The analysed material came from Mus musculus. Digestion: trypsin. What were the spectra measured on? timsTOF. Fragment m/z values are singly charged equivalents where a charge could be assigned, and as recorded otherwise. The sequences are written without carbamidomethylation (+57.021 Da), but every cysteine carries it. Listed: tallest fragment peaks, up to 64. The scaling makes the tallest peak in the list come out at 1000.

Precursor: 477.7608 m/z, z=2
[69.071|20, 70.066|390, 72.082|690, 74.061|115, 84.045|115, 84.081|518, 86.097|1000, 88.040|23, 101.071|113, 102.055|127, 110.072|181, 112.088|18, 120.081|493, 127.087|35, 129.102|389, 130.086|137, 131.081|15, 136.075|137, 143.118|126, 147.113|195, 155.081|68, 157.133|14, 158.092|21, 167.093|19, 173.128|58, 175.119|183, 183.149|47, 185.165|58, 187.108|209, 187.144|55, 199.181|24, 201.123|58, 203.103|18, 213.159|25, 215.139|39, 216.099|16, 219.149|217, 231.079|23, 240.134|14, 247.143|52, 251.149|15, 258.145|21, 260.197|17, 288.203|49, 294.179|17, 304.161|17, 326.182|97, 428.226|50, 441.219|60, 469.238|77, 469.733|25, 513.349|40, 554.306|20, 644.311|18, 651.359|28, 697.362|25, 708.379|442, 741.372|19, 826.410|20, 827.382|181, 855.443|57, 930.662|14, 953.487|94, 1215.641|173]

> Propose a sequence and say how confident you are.
VFGPIHER
Reliability: 99%

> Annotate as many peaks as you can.
immonium P = 70.066, immonium V = 72.082, immonium E-18 = 84.045, immonium L/I = 86.097, immonium E = 102.055, immonium H = 110.072, immonium R-17 = 112.088, immonium F = 120.081, internal GP-28 = 127.087, internal GP = 155.081, y1-17 = 158.092, y1 = 175.119, a2 = 219.149, b2 = 247.143, internal IH = 251.149, b3 = 304.161, b6(2+) = 326.182, y7(2+) = 428.226, y3 = 441.219, y4 = 554.306, b6 = 651.359, y6 = 708.379, y7 = 855.443

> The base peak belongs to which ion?
The ion immonium L/I accounts for m/z 86.097: the immonium ion of leucine or isoleucine.

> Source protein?
UDP-N-acetylglucosamine--dolichyl-phosphate N-acetylglucosaminephosphotransferase (Dpagt1, P42867), residues 372 to 379.